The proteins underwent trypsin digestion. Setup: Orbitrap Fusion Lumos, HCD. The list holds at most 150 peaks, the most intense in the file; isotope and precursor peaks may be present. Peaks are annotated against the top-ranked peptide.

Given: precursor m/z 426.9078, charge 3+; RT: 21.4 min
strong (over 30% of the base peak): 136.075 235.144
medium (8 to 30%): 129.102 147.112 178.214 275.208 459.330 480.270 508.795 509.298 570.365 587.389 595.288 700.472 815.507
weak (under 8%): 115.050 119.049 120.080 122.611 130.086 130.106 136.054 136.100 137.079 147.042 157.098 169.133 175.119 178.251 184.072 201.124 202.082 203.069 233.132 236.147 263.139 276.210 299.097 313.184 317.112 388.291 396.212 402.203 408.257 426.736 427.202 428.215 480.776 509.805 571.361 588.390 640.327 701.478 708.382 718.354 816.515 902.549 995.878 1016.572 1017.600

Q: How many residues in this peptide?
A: 12 residues long.

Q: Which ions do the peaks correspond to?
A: internal GG = 115.050, y1-H2O+ = 129.102, y1-NH3+ = 130.086, y1-H2O+ isotope = 130.106, Y immonium = 136.075, Y immonium isotope = 137.079, y1+ = 147.112, internal VG = 157.098, internal GGS-H2O = 184.072, internal GGS = 202.082, internal SD = 203.069, a2+ = 235.144, a2+ isotope = 236.147, b2+ = 263.139, y2+ = 275.208, y2+ isotope = 276.210, internal GGSD = 317.112, y3+ = 388.291, y7++ = 408.257, internal DLQA = 428.215, y4+ = 459.330, y10++ = 508.795, y10++ isotope = 509.298, y5-NH3+ = 570.365, y5+ = 587.389, y5+ isotope = 588.390, y6+ = 700.472, y6+ isotope = 701.478, y7+ = 815.507, y7+ isotope = 816.515, y8+ = 902.549, y10+ = 1016.572

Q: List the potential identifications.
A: YVGGSDLQALKK [firm, 99%]

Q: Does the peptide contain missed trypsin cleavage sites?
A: 1 altogether: after K11.

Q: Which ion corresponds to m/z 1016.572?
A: mz=1016.572; ion=y10+; description=the last 10 residues (GGSDLQALKK), charge 1+